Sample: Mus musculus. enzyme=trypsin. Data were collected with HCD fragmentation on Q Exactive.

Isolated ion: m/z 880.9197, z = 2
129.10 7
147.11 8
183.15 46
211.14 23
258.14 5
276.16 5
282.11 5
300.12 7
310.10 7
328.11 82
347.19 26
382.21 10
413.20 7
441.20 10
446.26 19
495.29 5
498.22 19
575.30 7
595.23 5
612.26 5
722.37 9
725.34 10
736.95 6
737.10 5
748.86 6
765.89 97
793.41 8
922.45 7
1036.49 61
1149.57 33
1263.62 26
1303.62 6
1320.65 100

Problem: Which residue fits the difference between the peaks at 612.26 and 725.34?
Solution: Difference 113.08, in line with leucine or isoleucine (L/I) (residue mass 113.08).

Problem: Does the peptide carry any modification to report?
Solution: Yes, the peptide has formylation on T9.

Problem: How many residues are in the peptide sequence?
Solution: Residues: 16.

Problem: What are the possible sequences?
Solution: DDPIGNLNT[Formyl]AFEVAEK - fairly confident, 90%

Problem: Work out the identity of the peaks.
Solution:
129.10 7 y1-H2O
147.11 8 y1
183.15 46 internal-PI-CO
211.14 23 internal-PI
258.14 5 y2-H2O
276.16 5 y2
282.11 5 n/a
300.12 7 a3
310.10 7 b3-H2O
328.11 82 b3
347.19 26 y3
382.21 10 internal-PIGN
413.20 7 a4
441.20 10 b4
446.26 19 y4
495.29 5 internal-PIGNL
498.22 19 b5
575.30 7 y5
595.23 5 b6-NH3
612.26 5 b6
722.37 9 y6
725.34 10 b7
736.95 6 n/a
737.10 5 n/a
748.86 6 n/a
765.89 97 y14²⁺
793.41 8 y7
922.45 7 y8
1036.49 61 y9
1149.57 33 y10
1263.62 26 y11
1303.62 6 y12-NH3
1320.65 100 y12

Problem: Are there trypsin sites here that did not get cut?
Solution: No, none.

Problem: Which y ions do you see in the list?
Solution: y1, y2, y3, y4, y5, y6, y7, y8, y9, y10, y11, y12 and y14.

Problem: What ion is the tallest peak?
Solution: The ion y12 gives the peak at m/z 1320.65; it corresponds to the last 12 residues (GNLNTAFEVAEK), charge 1+.

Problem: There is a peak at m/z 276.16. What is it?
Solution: Peak m/z 276.16 -> y2: the last 2 residues (EK), charge 1+.